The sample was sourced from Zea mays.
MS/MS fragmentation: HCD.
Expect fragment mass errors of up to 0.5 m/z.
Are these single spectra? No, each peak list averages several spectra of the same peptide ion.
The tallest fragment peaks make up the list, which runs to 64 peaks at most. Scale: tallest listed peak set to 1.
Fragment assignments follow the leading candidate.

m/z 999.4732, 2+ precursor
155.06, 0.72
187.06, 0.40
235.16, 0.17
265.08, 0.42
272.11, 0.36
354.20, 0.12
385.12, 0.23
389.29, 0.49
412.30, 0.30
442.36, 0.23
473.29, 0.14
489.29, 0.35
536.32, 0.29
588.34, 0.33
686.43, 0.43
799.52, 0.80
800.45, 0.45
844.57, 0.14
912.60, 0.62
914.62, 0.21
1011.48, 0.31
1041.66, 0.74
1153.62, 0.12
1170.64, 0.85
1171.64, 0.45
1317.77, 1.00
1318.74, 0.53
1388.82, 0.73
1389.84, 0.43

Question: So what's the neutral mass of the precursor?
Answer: It comes to 1996.932 Da, via (m/z − 1.00728) × 2.

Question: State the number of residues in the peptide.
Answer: It has 16 residues.

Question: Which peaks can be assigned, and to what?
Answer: y3+ +QWR = 489.29, y4+ +V = 588.34, y6+ +NP = 799.52, y7+ +L = 912.60, y8+ +E = 1041.66, y9+ +E = 1170.64, y10+ +F = 1317.77, y11+ +A = 1388.82, y9-NH3+ = 1153.62, y14-H2O++ = 844.57, a2+ = 265.08, y6+ 13C = 800.45, y9+ 13C = 1171.64, y10+ 13C = 1318.74, y11+ 13C = 1389.84

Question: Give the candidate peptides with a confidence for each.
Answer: YEPGYAFEELNPVQWR [confident]

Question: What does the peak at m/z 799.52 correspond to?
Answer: At m/z 799.52: y6+, corresponding to the last 6 residues (NPVQWR), charge 1+.